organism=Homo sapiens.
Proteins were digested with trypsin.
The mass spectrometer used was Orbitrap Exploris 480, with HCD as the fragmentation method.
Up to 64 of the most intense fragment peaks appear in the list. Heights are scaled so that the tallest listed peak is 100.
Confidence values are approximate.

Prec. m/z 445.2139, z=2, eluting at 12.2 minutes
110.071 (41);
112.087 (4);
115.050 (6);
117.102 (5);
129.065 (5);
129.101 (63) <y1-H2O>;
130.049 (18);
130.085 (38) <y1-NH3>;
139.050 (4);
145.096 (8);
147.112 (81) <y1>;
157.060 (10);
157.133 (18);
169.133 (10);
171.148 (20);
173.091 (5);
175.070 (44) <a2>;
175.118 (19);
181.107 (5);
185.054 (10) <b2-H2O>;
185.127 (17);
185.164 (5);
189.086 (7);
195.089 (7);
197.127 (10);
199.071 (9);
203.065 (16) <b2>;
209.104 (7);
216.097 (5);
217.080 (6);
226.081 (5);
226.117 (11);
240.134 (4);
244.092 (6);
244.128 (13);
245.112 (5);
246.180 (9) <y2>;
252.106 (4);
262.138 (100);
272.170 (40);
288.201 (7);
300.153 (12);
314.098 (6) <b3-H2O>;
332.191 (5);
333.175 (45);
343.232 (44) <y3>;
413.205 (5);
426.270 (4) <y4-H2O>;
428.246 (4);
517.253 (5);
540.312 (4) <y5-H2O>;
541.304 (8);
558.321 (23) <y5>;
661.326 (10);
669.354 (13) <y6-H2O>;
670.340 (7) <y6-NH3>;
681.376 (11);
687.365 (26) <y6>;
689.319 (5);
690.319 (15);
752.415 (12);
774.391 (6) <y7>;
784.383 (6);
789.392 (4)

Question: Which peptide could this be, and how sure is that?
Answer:
1) DSENTPVK (confidence 0.99)

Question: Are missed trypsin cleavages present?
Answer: Zero missed sites.